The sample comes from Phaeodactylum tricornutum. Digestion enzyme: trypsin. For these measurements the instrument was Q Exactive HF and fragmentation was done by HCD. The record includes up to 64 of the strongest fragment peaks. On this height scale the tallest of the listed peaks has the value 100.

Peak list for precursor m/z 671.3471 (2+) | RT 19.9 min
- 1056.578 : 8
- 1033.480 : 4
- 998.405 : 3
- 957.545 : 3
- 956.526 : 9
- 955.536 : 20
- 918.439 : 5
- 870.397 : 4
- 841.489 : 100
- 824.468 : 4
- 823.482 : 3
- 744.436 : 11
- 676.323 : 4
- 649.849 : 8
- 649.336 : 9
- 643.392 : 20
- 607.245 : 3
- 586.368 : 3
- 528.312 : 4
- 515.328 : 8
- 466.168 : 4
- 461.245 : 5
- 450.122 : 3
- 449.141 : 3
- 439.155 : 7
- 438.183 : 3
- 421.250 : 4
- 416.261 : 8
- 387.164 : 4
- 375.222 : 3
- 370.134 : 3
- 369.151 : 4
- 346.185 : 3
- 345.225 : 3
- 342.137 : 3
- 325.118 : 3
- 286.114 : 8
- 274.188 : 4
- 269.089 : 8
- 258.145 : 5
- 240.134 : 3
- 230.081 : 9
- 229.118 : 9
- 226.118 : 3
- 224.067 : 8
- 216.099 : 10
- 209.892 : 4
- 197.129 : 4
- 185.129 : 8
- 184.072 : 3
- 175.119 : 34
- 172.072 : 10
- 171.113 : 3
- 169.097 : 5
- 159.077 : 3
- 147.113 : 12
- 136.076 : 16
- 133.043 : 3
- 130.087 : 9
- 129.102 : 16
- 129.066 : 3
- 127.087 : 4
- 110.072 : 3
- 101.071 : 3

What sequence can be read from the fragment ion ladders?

The neutral mass of the precursor (m/z 671.3471, 2+) is 1340.680 Da.

Series: y; read from: C-terminus; start: water plus a proton (19.018):
y1 175.119: +156.101 = R
y2 274.188: +99.069 = V
y3 345.225: +71.037 = A
y4 416.261: +71.036 = A
y5 515.328: +99.067 = V
y6 586.368: +71.040 = A
y7 643.392: +57.024 = G
y8 744.436: +101.044 = T
y9 841.489: +97.053 = P
y10 955.536: +114.047 = N
y11 1056.578: +101.042 = T
The whole peptide (MH+) lies 285.11 above the last y ion, matching residues not identified by this step

b series, read from the N-terminus, starting from a proton (1.007):
b2 172.072: +171.065 = a gap that may be G + N (this step gives no order)
b3 286.114: +114.042 = N
b4 387.164: +101.050 = T

Sequence with mass gaps: <171.065>NTNPTGAVAAVR.

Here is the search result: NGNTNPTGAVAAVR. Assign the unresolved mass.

Gap 171.065 -> NG (171.064)
The whole peptide comes to 1340.680 Da, against 1340.680 measured.

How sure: almost certain
Fragment ions:
101.071  GA-CO internal
129.066  GA internal
159.077  TG internal
171.113  AV internal
172.072  b2
175.119  y1
216.099  NT internal
269.089  b3-NH3
274.188  y2
286.114  b3
345.225  y3
369.151  b4-H2O
370.134  b4-NH3
387.164  b4
416.261  y4
421.250  y9++
515.328  y5
586.368  y6
643.392  y7
744.436  y8
823.482  y9-H2O
824.468  y9-NH3
841.489  y9
955.536  y10
1056.578  y11